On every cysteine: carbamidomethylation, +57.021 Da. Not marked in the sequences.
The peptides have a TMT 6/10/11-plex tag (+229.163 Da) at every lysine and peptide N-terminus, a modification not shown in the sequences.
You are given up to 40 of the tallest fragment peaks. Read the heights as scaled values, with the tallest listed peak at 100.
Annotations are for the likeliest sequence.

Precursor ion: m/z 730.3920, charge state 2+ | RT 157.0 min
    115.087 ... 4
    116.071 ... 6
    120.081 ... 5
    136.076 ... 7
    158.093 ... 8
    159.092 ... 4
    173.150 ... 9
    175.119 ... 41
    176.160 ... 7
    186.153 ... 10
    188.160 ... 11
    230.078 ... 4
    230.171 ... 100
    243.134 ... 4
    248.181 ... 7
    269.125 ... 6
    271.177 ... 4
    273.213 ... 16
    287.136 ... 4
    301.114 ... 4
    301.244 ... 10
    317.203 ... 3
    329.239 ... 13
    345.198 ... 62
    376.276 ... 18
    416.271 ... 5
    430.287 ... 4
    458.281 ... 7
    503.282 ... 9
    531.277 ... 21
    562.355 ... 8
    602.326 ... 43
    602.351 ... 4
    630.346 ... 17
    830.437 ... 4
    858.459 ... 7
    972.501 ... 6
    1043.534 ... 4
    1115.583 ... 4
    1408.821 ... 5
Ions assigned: 158.093 is y1-17; 159.092 is imm(W); 175.119 is y1; 230.078 is int. DGG; 230.171 is intact tag; 243.134 is int. LE; 287.136 is y2-17; 301.114 is int. DGGA; 317.203 is a1; 345.198 is b1; 503.282 is a2; 531.277 is b2; 602.326 is y6; 602.351 is a3; 630.346 is b3; 830.437 is y8; 858.459 is b5; 972.501 is b7; 1043.534 is b8; 1115.583 is y10
Ranking:
#1 DWVIDGGALER, probability 99%
PTMs: only the fixed ones
Chemical formula: C62[13C]4H103N16[15N]O20
Theoretical neutral mass: 1458.7670 Da
Error: +1.7 ppm
Share of listed intensity explained: 69%
Bonds covered: 7 of 10
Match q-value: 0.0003

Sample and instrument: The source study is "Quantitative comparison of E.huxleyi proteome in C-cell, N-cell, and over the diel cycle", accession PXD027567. The sample was sourced from Emiliania huxleyi. Cleavage enzyme: trypsin. Fragmentation: HCD; instrument: Q Exactive HF.